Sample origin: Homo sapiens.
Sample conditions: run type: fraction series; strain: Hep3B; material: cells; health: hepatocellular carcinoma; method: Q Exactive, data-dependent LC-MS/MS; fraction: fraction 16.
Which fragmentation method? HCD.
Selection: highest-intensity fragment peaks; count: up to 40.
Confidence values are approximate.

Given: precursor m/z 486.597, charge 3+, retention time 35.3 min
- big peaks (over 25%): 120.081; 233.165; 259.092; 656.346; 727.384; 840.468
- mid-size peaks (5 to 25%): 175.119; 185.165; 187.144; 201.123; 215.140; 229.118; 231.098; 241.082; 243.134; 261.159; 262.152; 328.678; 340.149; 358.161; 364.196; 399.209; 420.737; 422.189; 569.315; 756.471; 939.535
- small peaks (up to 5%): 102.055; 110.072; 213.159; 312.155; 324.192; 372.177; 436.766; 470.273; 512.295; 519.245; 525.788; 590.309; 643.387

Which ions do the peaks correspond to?
120.081 -> Imm-F, 233.165 -> a(2), 727.384 -> y(7), 656.346 -> y(6), 840.468 -> y(8), 259.092 -> internal EE, 569.315 -> y(5), 261.159 -> b(2), 358.161 -> internal EEV, 215.140 -> internal LE-CO, 231.098 -> internal EE-CO, 420.737 -> y(8)++, 364.196 -> y(7)++, 399.209 -> y(3), 939.535 -> y(9), 340.149 -> internal EEV-H2O, 243.134 -> internal LE, 328.678 -> y(6)++, 229.118 -> internal EV, 201.123 -> internal EV-CO, 185.165 -> internal VL-CO, 241.082 -> internal EE-H2O, 262.152 -> y(2), 175.119 -> y(1), 372.177 -> internal LEE, 110.072 -> Imm-H, 512.295 -> y(4), 213.159 -> internal VL, 525.788 -> y(10)-H2O++, 470.273 -> y(9)++, 519.245 -> b(4), 590.309 -> y(11)-H2O++, 102.055 -> Imm-E

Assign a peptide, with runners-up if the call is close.
FLEEVLASGLHSR 99%